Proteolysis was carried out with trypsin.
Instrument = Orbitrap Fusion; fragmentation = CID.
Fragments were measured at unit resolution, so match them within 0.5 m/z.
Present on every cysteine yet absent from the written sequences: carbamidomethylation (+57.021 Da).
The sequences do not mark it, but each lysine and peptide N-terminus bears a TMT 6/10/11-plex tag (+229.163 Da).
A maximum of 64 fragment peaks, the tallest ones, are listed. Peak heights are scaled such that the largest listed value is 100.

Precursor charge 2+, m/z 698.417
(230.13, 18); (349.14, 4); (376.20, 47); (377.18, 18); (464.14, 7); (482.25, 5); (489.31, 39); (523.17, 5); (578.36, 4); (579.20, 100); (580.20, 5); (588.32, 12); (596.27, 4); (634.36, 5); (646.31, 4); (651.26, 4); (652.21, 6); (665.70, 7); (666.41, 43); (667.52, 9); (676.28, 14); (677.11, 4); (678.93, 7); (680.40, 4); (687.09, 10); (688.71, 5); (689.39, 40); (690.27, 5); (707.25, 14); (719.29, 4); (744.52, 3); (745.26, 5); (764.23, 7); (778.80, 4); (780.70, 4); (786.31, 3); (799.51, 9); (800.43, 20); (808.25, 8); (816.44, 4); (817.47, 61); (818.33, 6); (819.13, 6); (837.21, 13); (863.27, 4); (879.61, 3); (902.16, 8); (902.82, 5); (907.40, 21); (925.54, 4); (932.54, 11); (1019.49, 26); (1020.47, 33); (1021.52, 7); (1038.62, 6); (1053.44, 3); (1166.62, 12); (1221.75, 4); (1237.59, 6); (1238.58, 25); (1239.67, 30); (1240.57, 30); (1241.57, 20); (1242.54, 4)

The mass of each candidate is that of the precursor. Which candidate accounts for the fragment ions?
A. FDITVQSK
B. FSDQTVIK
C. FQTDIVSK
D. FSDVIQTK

Answer: B
Number of matched b and y ions: 5 for A, 14 for B, 4 for C and 8 for D.

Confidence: 99%
Peak annotations: 376.20: y_1, 489.31: y_2, 588.32: y_3, 817.47: y_5, 932.54: y_6, 1019.49: y_7, 377.18: b_1, 464.14: b_2, 579.20: b_3, 707.25: b_4, 808.25: b_5, 907.40: b_6, 1020.47: b_7, 799.51: y_5-H2O, 800.43: y_5-NH3, 349.14: a_1, 580.20: b_3 M+1, 818.33: y_5 M+1, 1021.52: b_7 M+1